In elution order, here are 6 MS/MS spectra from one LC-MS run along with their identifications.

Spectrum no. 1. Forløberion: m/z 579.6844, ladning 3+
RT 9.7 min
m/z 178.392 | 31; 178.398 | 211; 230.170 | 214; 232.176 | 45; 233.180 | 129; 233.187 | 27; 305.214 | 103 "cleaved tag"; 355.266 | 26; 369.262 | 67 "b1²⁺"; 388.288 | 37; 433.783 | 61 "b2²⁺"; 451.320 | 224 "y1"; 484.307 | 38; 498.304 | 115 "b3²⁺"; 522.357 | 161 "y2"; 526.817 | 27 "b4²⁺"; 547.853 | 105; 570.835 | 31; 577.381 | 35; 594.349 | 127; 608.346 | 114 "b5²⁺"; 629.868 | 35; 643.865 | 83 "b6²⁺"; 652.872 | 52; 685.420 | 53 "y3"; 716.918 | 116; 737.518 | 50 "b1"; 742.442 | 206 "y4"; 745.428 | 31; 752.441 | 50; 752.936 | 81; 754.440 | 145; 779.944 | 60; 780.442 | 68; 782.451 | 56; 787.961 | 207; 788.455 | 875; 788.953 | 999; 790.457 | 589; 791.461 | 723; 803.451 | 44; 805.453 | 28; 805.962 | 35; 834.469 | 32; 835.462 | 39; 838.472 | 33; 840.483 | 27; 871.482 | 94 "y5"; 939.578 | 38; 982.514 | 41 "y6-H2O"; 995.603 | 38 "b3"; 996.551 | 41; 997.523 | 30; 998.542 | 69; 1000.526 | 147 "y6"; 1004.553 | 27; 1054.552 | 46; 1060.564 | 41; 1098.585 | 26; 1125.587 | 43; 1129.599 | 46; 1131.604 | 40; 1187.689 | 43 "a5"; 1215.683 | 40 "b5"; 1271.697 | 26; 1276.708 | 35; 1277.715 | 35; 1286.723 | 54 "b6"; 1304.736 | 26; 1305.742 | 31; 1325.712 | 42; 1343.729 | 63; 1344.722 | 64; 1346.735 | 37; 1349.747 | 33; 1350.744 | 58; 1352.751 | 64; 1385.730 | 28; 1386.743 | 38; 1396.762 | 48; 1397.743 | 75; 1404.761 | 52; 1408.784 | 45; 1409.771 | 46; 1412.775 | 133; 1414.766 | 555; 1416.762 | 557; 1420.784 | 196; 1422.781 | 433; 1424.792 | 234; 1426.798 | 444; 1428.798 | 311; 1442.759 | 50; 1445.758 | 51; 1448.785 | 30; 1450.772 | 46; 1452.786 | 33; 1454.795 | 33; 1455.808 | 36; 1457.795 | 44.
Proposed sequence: [+304.2071]-K[+304.2071]EEGYAK[+304.2071]
Confidence: fairly high
Elemental formula: C60[13C]21H132N12[15N]6O22
Protein: ADP,ATP carrier protein 2 (PET9, P18239)
Precursor neutral mass: 1736.031 Da

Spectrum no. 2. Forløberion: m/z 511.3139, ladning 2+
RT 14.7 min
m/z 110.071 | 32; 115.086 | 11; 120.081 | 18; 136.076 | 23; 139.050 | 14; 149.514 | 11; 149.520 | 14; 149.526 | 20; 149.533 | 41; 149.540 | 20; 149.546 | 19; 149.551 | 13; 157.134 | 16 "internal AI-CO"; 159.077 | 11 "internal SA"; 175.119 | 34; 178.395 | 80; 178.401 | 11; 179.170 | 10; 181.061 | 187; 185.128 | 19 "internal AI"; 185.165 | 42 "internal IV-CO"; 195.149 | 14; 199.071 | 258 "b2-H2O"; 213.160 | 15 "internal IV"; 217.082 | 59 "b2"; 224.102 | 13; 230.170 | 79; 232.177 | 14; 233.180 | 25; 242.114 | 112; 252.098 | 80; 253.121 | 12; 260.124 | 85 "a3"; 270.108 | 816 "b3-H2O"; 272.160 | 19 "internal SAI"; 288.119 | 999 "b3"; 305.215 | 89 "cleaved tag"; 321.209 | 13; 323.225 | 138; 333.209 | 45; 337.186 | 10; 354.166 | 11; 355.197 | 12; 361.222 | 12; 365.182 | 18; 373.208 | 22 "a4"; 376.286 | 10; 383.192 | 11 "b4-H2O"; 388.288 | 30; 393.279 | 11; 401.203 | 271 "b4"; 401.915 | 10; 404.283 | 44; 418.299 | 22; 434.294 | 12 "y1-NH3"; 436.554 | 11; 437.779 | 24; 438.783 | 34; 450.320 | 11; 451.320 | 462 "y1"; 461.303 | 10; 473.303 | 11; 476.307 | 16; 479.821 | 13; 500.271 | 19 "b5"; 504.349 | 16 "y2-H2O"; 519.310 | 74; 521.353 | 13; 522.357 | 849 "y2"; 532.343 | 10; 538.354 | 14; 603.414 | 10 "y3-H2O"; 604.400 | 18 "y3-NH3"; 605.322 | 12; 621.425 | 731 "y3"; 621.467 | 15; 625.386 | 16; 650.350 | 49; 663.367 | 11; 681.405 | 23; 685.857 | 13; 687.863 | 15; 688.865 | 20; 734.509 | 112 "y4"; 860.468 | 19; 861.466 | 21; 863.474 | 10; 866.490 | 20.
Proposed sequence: [+42.0106]-SSAIVAK[+304.2071]
Confidence: high
Elemental formula: C39[13C]7H81N9[15N]2O14
Protein: Uncharacterized protein YLR179C (YLR179C, Q06252)
Precursor neutral mass: 1020.613 Da

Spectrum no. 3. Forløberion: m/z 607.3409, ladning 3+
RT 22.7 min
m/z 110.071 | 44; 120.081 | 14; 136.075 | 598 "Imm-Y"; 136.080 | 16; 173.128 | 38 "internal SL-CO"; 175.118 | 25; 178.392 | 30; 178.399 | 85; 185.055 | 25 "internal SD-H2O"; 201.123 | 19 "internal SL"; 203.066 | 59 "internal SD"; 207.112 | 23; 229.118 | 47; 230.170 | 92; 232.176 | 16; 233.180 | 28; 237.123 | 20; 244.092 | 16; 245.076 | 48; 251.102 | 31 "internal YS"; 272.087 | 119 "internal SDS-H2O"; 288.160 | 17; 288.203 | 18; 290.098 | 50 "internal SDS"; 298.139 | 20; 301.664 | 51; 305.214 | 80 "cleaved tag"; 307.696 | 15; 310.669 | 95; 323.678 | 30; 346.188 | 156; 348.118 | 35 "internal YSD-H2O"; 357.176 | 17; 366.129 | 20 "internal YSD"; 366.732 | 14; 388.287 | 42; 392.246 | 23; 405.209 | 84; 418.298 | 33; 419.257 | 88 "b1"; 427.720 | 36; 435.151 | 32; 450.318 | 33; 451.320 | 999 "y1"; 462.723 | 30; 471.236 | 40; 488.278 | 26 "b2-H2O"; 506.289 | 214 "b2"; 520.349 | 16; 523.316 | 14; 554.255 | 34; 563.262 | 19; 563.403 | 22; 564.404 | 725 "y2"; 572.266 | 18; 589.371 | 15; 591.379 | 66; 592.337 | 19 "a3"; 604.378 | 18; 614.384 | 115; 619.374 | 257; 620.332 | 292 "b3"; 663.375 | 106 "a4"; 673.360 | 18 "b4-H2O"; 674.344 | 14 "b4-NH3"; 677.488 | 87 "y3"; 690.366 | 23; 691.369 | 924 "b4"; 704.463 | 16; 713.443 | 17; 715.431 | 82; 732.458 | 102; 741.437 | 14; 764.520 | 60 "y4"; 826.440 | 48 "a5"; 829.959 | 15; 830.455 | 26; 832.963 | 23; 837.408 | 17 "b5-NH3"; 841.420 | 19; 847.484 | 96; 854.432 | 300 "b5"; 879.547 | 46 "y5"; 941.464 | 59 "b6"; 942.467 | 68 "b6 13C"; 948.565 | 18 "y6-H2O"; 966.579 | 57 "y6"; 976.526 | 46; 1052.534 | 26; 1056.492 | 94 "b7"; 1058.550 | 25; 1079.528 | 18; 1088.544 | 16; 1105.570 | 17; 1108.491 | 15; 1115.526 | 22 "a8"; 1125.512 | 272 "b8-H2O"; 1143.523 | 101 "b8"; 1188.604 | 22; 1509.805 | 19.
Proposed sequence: [+304.2071]-NSNAYSDSLLK[+304.2071]
Confidence: high
Elemental formula: C67[13C]14H132N16[15N]4O26
Protein: Protein IVY1 (IVY1, Q04934)
Precursor neutral mass: 1819.001 Da

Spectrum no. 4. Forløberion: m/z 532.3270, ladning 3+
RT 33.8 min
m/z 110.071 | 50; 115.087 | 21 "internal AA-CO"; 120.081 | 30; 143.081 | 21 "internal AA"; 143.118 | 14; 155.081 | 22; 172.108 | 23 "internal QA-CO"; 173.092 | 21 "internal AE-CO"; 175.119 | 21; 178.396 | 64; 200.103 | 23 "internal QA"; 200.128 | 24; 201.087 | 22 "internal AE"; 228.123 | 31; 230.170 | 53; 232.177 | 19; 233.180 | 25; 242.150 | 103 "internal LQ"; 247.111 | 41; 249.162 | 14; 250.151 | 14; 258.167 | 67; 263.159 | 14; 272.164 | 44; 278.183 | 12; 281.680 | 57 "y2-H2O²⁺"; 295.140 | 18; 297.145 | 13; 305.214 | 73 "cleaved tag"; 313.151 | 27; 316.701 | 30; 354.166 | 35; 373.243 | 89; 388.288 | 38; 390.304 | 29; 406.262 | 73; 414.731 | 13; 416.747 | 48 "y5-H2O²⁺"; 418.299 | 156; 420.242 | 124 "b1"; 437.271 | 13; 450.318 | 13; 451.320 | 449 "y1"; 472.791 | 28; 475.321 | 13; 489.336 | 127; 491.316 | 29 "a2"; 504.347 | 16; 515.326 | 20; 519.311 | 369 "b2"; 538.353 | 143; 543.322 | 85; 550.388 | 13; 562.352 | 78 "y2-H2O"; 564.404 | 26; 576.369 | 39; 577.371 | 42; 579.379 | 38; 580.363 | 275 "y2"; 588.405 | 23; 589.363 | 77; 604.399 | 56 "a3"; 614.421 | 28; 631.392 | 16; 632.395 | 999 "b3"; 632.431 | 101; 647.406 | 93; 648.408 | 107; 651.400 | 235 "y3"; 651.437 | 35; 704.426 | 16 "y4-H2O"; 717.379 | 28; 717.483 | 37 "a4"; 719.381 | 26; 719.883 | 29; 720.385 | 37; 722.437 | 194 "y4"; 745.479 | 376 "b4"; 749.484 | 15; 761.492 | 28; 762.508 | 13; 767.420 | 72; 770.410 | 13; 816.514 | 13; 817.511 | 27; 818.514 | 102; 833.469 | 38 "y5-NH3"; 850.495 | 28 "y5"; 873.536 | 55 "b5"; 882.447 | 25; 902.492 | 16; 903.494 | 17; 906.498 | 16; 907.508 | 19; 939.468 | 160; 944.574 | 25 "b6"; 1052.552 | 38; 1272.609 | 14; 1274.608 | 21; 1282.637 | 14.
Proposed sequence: [+304.2071]-DVLLQAAEK[+304.2071]
Confidence: high
Elemental formula: C59[13C]14H125N13[15N]4O21
Protein: Carboxypeptidase Y (PRC1, P00729)
Precursor neutral mass: 1593.959 Da

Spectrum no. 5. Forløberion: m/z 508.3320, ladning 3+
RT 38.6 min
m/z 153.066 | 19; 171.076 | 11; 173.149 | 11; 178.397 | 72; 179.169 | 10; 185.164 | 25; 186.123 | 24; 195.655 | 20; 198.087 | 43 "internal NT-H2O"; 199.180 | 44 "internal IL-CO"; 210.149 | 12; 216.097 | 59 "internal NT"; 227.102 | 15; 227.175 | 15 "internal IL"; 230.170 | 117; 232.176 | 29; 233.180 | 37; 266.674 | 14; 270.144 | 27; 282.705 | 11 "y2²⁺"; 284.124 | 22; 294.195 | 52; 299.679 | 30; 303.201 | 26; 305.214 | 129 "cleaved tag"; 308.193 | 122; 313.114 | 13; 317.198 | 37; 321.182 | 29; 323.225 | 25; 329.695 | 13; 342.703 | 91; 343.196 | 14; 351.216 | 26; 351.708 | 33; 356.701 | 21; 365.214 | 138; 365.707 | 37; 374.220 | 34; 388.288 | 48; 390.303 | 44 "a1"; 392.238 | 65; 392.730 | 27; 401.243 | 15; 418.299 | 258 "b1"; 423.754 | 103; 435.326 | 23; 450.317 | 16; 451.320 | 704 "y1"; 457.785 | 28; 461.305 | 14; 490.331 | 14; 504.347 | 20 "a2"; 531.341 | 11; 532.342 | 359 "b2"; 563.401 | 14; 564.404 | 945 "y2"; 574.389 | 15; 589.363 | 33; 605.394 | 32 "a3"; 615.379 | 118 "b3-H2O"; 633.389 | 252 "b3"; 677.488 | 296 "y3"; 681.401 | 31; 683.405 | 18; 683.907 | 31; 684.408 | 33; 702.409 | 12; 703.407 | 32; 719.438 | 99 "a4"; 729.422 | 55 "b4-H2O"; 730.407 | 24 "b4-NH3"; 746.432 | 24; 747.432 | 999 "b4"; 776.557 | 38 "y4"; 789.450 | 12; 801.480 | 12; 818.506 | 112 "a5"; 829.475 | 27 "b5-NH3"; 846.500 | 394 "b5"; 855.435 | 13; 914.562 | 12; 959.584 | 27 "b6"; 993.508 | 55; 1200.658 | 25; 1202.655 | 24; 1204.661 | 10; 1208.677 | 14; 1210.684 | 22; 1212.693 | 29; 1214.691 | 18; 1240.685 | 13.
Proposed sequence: [+304.2071]-LNTNVILK[+304.2071]
Confidence: high
Elemental formula: C57[13C]14H125N13[15N]4O18
Protein: Threonine dehydratase, mitochondrial (ILV1, P00927)
Precursor neutral mass: 1521.974 Da

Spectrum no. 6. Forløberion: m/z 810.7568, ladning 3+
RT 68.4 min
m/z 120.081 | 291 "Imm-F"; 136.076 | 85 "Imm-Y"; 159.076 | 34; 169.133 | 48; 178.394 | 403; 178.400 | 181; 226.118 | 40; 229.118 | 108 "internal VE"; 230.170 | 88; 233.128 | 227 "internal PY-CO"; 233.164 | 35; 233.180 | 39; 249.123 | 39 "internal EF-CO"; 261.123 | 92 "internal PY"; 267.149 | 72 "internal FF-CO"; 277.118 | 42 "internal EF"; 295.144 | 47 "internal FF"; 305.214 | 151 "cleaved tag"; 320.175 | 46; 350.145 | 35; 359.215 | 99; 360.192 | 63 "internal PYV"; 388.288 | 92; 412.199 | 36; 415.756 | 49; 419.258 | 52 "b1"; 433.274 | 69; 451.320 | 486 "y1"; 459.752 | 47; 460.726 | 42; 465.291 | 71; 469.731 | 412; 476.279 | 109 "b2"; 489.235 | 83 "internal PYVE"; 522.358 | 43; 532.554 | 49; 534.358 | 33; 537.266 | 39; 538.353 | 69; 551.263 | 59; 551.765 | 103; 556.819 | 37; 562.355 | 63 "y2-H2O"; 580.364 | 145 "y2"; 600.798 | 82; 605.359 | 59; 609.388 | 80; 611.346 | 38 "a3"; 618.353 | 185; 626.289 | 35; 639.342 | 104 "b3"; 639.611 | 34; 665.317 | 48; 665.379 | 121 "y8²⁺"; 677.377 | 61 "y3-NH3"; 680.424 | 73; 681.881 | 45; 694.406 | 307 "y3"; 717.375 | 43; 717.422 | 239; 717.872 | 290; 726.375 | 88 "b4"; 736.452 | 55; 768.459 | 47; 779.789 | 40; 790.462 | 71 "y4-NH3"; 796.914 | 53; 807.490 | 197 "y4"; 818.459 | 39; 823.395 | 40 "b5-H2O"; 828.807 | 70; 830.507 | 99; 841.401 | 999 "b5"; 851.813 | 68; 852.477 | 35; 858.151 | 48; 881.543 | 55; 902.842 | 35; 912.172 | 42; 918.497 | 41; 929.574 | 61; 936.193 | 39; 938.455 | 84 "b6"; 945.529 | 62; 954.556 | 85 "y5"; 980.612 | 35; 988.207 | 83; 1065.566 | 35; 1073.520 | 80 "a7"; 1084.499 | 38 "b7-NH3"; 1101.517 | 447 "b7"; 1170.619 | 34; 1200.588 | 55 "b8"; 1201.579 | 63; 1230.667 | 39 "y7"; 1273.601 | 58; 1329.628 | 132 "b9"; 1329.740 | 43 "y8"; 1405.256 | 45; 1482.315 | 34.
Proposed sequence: [+304.2071]-NGYSDPYVEFFLNEK[+304.2071]
Confidence: high
Elemental formula: C101[13C]14H166N20[15N]4O33
Protein: Tricalbin-2 (TCB2, P48231)
Precursor neutral mass: 2429.249 Da

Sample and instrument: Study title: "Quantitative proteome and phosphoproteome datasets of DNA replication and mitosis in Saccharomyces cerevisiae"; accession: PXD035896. The material is from Saccharomyces cerevisiae. The study profiles proteome and phosphoproteome changes during S-phase progression and mitotic arrest in budding yeast. Triplicate cultures were synchronized in G1 with alpha factor and released into fresh medium (harvested at 30 and 40 min, early and late S-phase) or into nocodazole (harvested at 90 min, mitotic arrest). Samples were multiplexed with TMT isobaric tags. The sample: strain: W303; material: cells; genotype: wild type; medium: YEPD (yeast extract, peptone, glucose); method: TMT isobaric labelling. The peptides come from proteins digested with trypsin. Precursor fragmentation: HCD.